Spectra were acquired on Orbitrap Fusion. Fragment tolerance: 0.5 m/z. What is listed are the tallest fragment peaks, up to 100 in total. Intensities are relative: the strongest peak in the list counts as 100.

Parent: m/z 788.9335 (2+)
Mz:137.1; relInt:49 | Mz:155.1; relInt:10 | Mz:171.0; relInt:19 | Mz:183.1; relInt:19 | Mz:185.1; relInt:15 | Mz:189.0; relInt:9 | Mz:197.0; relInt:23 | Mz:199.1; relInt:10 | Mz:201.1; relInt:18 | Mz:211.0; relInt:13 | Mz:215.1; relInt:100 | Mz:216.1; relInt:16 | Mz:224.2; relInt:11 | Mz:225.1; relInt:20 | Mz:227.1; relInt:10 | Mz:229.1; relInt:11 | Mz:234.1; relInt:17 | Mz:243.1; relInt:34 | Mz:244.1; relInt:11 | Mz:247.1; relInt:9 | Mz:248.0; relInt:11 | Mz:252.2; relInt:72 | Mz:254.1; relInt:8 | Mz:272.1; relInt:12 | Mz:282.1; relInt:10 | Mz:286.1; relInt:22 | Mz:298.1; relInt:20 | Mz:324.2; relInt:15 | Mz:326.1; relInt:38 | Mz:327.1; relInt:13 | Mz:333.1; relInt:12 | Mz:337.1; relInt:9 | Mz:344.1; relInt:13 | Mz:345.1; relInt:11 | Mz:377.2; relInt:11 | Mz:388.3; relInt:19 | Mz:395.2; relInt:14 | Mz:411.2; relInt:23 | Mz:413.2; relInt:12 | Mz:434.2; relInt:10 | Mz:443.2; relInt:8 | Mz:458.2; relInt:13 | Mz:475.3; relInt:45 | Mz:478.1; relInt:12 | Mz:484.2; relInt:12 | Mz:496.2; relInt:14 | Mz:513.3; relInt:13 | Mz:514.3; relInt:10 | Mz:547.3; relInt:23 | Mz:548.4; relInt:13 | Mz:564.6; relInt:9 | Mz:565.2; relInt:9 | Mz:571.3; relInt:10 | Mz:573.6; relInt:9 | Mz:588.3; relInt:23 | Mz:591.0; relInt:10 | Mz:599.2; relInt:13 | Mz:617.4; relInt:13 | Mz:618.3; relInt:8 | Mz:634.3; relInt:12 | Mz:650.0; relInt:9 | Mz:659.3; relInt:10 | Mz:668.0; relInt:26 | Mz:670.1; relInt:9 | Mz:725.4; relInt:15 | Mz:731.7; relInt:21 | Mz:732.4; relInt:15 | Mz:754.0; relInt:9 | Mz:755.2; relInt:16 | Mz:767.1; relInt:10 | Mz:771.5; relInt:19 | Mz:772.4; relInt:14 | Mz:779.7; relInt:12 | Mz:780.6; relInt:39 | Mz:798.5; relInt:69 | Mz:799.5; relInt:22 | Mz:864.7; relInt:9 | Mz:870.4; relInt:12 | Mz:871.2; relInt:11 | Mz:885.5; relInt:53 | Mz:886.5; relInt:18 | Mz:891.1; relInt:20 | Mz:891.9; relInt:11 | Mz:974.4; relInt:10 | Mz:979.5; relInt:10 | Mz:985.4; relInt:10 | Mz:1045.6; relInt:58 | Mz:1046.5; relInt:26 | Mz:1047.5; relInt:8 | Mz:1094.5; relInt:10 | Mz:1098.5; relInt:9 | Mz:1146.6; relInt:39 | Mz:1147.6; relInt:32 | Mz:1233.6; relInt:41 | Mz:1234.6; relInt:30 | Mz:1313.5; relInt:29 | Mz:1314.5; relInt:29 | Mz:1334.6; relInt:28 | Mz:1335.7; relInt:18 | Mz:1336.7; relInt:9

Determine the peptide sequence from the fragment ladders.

Converting the precursor at m/z 788.9335 (2+) to neutral mass gives 1575.852 Da.

In the y series, reading runs from the C-terminus and begins at water plus a proton (19.018):
y? 155.1: +136.1 = a gap (residues unknown)
y? 252.2: +97.1 = P
y? 388.3: +136.1 = a gap (residues unknown)
y? 475.3: +87.0 = S
y? 588.3: +113.0 = L/I
y? 798.5: +210.2 = a mass that would fit L/I + P
y? 885.5: +87.0 = S
y? 1045.6: +160.1 = C(+57.02)
y? 1146.6: +101.0 = T
y? 1233.6: +87.0 = S
y? 1334.6: +101.0 = T
Going from the last y ion to the whole peptide (MH+): 242.3 = a mass that would fit E + L/I, or K/Q + N

The b ions, taken from the N-terminus, build up from a proton (1.007):
b2 243.1: +242.1 = a mass that would fit E + L/I, or K/Q + N
b3 344.1: +101.0 = T

Result: [242.1]TSTC(+57.02)S[210.2]LS[136.1]P[136.1], incomplete where a mass is shown. L stands for leucine or isoleucine, which have the same mass.

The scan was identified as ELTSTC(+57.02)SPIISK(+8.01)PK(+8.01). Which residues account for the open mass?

EL accounts for the 242.1 gap (calc. 242.127).
PI accounts for the 210.2 gap (calc. 210.137).
K(+8.01) accounts for the 136.1 gap (calc. 136.109).
K(+8.01) accounts for the 136.1 gap (calc. 136.109).
The peptide's calculated mass is 1575.851 Da.

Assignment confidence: 99%
What each peak is: y1-H2O 137.1, y1 155.1, a2 215.1, b2-H2O 225.1, y2-H2O 234.1, b2 243.1, y2 252.2, b3-H2O 326.1, b3 344.1, y3 388.3, b4-H2O 413.2, y4 475.3, y5-NH3 571.3, y5 588.3, y11(2+) 617.4, y12(2+) 668.0, y7 798.5, y7 13C 799.5, y8 885.5, y8 13C 886.5, y9 1045.6, y9 13C 1046.5, y10 1146.6, y10 13C 1147.6, y11 1233.6, y11 13C 1234.6, y12 1334.6, y12 13C 1335.7